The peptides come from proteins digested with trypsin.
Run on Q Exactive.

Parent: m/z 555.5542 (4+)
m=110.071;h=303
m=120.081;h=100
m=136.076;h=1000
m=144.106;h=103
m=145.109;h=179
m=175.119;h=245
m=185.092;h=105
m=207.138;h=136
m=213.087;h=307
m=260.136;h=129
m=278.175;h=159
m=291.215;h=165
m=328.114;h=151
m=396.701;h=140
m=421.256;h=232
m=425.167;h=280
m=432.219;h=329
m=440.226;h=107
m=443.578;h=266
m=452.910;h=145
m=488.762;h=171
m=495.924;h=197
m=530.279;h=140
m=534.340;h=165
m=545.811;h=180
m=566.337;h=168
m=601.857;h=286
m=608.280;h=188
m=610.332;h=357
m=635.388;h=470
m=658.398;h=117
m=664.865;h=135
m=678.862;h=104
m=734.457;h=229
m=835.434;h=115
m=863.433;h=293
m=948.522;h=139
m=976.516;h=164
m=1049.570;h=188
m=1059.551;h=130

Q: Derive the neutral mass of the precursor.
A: Mass (neutral) 2218.188 Da, computed as (m/z − 1.00728) × 4.

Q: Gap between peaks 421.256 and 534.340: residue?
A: For a gap of 113.084, the match is leucine or isoleucine (L/I), with residue mass 113.084.

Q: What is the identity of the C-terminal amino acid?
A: Arginine (R)

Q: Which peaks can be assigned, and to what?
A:
imm(H): 110.071
imm(F): 120.081
imm(Y): 136.076
intact tag: 145.109
y1: 175.119
b1: 260.136
y3: 421.256
b9^3: 452.910
b10^3: 495.924
y4: 534.340
b7^2: 545.811
b4: 608.280
b8^2: 610.332
y5: 635.388
b9^2: 678.862
y6: 734.457

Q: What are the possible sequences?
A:
- [iTRAQ4plex]-DYQGPLK[iTRAQ4plex]EHEVTIFVR (prob. 99%)

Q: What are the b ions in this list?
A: b1, b4, b7, b8, b9 and b10.

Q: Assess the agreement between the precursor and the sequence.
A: Against the calculated m/z of 555.5570, the error is -5.1 ppm.